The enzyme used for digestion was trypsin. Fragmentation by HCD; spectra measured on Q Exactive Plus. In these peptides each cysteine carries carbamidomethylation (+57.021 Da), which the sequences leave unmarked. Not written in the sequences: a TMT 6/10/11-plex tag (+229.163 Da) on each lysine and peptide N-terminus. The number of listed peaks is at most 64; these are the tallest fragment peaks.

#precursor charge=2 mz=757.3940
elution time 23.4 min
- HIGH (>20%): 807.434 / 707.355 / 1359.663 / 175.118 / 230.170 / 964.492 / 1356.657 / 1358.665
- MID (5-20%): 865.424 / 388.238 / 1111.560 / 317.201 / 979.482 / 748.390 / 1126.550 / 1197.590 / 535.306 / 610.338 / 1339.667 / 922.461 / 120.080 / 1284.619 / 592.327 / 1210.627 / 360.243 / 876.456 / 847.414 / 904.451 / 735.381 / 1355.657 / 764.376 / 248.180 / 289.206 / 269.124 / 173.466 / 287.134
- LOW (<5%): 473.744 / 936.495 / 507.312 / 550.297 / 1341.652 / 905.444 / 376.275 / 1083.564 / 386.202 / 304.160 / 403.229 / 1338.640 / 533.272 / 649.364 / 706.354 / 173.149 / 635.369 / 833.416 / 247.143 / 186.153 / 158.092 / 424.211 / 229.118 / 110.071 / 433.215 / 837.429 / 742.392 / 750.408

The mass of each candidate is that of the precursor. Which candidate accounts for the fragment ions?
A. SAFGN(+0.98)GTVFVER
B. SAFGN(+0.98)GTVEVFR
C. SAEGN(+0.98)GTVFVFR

SAFGN(+0.98)GTVFVER, candidate A. b and y ions matched to peaks: 22 for A, 18 for B and 7 for C.

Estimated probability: 99%
Assignments:
- 175.12: y1
- 304.16: y2
- 403.23: y3
- 550.30: y4
- 649.36: y5
- 750.41: y6
- 807.43: y7
- 922.46: y8
- 979.48: y9
- 1126.55: y10
- 1197.59: y11
- 317.20: b1
- 388.24: b2
- 535.31: b3
- 592.33: b4
- 707.36: b5
- 764.38: b6
- 865.42: b7
- 964.49: b8
- 1111.56: b9
- 1210.63: b10
- 1339.67: b11
- 158.09: y1-NH3
- 287.13: y2-NH3
- 386.20: y3-NH3
- 533.27: y4-NH3
- 904.45: y8-H2O
- 847.41: b7-H2O
- 289.21: a1
- 360.24: a2
- 507.31: a3
- 837.43: a7
- 936.50: a8
- 1083.56: a9
- 748.39: prec-H2O++
- 229.12: internal VE
- 247.14: internal VF
- 120.08: imm(F)
- 230.17: tag ion